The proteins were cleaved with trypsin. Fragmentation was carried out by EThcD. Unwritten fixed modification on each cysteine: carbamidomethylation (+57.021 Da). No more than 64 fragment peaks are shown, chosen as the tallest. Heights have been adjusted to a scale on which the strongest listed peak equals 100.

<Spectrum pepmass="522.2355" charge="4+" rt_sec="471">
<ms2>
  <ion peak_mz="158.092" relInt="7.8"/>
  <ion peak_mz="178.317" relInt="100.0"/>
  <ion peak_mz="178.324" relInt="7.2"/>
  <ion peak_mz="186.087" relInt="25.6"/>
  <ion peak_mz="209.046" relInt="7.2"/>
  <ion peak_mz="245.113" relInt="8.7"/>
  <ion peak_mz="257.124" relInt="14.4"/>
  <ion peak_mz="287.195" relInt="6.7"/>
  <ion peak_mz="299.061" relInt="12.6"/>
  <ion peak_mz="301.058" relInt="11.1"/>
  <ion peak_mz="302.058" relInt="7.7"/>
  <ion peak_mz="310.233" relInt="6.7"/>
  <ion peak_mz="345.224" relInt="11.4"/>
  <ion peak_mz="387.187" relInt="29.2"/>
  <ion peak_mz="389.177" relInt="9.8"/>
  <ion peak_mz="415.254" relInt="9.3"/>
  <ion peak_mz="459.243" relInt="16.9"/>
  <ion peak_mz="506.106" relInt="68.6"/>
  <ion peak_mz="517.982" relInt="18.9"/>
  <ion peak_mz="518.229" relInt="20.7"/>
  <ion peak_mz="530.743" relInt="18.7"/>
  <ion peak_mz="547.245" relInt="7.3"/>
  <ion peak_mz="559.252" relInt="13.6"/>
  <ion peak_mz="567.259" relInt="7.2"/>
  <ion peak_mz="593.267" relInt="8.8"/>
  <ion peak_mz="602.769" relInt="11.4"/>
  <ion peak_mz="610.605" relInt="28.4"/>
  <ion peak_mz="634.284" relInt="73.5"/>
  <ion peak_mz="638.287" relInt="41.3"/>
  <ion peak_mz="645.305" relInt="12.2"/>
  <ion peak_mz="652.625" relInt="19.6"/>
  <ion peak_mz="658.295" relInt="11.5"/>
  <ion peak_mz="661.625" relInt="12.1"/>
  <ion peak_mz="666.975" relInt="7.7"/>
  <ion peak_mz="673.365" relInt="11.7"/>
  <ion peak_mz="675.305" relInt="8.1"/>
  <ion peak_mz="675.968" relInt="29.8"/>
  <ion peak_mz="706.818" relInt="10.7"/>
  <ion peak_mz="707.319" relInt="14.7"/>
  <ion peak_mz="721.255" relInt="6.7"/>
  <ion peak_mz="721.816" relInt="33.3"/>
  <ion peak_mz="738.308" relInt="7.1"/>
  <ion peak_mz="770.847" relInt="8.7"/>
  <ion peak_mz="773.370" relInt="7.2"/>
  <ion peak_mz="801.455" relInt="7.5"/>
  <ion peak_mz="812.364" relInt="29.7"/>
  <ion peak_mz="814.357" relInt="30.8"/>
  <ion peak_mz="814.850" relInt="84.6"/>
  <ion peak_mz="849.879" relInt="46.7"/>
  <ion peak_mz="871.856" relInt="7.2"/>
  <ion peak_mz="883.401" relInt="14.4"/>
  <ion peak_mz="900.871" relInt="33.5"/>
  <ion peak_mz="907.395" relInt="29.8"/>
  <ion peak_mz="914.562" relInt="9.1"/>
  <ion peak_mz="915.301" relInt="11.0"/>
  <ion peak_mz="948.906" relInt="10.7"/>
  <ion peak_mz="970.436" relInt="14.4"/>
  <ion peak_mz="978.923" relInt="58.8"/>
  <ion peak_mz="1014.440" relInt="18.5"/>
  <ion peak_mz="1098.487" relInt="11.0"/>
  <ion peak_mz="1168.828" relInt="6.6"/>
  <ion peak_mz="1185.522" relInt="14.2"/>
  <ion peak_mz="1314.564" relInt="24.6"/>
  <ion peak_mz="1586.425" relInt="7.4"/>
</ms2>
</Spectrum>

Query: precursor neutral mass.
Result 2084.913 Da; calc: (m/z − 1.00728) × 4.

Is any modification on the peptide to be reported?
No.

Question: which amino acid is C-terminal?
K (lysine).

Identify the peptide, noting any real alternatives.
NAADASQHASGASEQADDGRK
Chance of being right: 99%

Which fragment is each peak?
158.092 [a(2)]; 186.087 [b(2)]; 257.124 [b(3)]; 287.195 [z(2)]; 345.224 [z(3)+H]; 387.187 [z(7)^2+]; 389.177 [c(4)]; 459.243 [z(4)]; 517.982 [prec-NH3^4+]; 518.229 [prec-NH3^4+ isotope]; 530.743 [z(10)^2+]; 547.245 [c(6)]; 559.252 [z(11)^2+]; 567.259 [y(11)^2+]; 593.267 [c(13)^2+]; 602.769 [z(12)^2+]; 610.605 [y(18)^3+]; 634.284 [y(19)^3+]; 638.287 [z(13)^2+]; 645.305 [z(6)]; 652.625 [z(20)^3+]; 675.305 [c(7)]; 706.818 [z(14)^2+]; 707.319 [z(14)^2+ isotope]; 721.816 [c(15)^2+]; 770.847 [z(15)^2+]; 773.370 [z(7)]; 812.364 [c(8)]; 814.357 [z(16)^2+]; 814.850 [c(17)^2+]; 849.879 [z(17)^2+]; 883.401 [c(9)]; 900.871 [c(19)^2+]; 907.395 [z(18)^2+]; 970.436 [c(10)]; 978.923 [c(20)^2+]; 1098.487 [c(12)]; 1185.522 [c(13)]; 1314.564 [c(14)]